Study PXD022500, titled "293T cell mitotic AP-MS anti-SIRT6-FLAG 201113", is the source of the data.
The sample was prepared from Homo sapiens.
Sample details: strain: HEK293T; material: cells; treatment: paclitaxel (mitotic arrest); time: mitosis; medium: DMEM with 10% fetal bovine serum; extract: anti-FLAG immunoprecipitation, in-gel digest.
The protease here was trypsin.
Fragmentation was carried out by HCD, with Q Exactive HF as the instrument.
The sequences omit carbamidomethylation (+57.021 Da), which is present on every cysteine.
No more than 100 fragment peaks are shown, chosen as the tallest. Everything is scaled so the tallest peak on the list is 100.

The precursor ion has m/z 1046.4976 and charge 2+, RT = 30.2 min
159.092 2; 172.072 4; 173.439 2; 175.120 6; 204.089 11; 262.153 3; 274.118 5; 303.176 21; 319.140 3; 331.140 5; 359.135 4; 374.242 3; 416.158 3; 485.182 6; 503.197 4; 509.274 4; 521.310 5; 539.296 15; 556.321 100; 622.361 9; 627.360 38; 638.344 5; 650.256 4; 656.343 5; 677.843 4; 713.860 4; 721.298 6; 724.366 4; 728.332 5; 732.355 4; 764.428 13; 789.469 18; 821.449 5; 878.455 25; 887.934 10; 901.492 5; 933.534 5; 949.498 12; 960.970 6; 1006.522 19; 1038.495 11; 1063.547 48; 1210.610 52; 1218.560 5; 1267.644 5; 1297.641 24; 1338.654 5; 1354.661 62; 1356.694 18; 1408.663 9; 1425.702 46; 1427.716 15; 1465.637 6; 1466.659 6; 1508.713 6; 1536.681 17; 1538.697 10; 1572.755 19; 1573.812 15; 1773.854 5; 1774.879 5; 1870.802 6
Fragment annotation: no assignments
Sequences that fit: unidentified
Measured neutral mass: 2090.981 Da